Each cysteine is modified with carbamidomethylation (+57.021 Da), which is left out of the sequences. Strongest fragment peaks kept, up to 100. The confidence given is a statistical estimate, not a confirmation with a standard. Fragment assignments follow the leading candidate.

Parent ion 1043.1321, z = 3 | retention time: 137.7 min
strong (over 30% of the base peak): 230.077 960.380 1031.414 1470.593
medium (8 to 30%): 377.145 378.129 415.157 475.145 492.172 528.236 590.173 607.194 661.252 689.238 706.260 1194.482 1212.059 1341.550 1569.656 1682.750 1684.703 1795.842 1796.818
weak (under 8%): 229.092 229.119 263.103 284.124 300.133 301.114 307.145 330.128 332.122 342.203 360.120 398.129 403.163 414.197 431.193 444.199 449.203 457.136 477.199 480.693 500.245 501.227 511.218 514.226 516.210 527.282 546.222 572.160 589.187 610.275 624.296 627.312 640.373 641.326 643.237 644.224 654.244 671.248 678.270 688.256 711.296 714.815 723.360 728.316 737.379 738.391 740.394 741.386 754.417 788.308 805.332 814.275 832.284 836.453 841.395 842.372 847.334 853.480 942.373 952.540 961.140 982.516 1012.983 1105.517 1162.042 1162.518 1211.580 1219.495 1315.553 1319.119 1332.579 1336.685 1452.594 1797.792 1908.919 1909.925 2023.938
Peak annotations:
- y2, 307.145
- y3, 444.199
- y4, 501.227
- y5, 661.252
- y6, 847.334
- y7, 960.380
- y7++, 480.693
- y8, 1031.414
- y8++, 516.210
- y9, 1194.482
- y10, 1341.550
- y11, 1470.593
- y12, 1569.656
- y13, 1682.750
- y14, 1795.842
- y15, 1908.919
- y16, 2023.938
- y19++, 1162.042
- y20++, 1211.580
- b2, 230.077
- b3, 377.145
- b4, 492.172
- b5, 607.194
- b6, 706.260
- b7, 805.332
- b11, 1219.495
- b12, 1332.579
- y5-NH3, 644.224
- y11-H2O, 1452.594
- b3-NH3, 360.120
- b4-NH3, 475.145
- b5-H2O, 589.187
- b5-NH3, 590.173
- b6-H2O, 688.256
- b6-NH3, 689.238
- b7-NH3, 788.308
- b12-NH3, 1315.553
- a6, 678.270
- internal NN, 229.092
- internal DI, 229.119
- internal FD, 263.103
- internal P(ox)W, 300.133
- internal NAD, 301.114
- internal DDV, 330.128
- internal DII, 342.203
- internal FDD, 378.129
- internal NADI, 414.197
- internal NNAD, 415.157
- internal FDDV, 477.199
- internal EFYA, 511.218
- internal P(ox)WCGH, 654.244
- internal P(ox)WCGHC, 814.275
- y15 13C, 1909.925
Candidate: DNFDDVVNNADIILVEFYAP(ox)WCGHCK (confidence 70%); or DNFDDVVNNADIILVEFYAPW(ox)CGHCK (confidence 15%)
Localization is not certain.
Precursor neutral mass: 3126.374 Da

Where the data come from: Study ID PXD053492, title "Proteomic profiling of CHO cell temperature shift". Organism: Cricetulus griseus. Sample details: strain: CHO-K1 (monoclonal antibody producing); material: cells; medium: SFM-II; treatment: 37 °C (no shift). The proteins were cleaved with trypsin. These are HCD spectra acquired on Orbitrap Eclipse.